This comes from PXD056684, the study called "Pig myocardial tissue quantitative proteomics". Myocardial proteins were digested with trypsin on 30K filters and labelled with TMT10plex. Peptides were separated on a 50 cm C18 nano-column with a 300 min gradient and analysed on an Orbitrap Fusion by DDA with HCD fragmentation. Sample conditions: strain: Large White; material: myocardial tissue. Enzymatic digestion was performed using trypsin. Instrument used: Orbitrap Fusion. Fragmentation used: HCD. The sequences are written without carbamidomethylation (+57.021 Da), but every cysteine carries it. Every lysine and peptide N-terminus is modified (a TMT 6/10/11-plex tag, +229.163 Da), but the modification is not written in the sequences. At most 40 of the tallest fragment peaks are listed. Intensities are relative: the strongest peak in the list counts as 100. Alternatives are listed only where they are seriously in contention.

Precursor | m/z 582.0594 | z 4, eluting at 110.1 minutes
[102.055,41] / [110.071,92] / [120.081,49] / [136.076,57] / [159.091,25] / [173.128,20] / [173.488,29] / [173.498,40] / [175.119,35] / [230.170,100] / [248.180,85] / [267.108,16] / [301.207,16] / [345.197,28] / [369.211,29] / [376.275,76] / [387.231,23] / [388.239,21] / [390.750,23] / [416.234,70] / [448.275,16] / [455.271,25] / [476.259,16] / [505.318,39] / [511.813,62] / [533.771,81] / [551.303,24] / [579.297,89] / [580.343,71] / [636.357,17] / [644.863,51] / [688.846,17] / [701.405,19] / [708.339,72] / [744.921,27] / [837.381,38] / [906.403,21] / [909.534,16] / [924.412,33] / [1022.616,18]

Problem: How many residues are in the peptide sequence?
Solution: Peptide length = 15 residues.

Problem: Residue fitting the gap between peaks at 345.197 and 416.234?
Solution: The gap equals 71.037 and corresponds to alanine (A), which has a residue mass of 71.037.

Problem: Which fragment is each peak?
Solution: tag ion 230.170, immonium H 110.071, b3 579.297, b4 708.339, y7^2 580.343, b2 416.234, y6^2 511.813, immonium Y 136.076, y8^2 644.863, immonium F 120.081, immonium E 102.055, b5 837.381, y1 175.119, b6 924.412, b1 345.197, y10^2 744.921, y5^2 455.271, a3 551.303, y7^3 387.231, y4^2 390.750, a2 388.239, b6-18 906.403, y9^2 701.405, y6 1022.616, y5 909.534, internal EH 267.108

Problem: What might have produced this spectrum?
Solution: N[+0.9840]AYEESLEHLETFKR
Chance of being right: 0.99
Competing matches: n/a

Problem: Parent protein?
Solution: Myosin-7 (MYH7, P79293), residues 1486 to 1500; number of other genes with the same peptide: 22.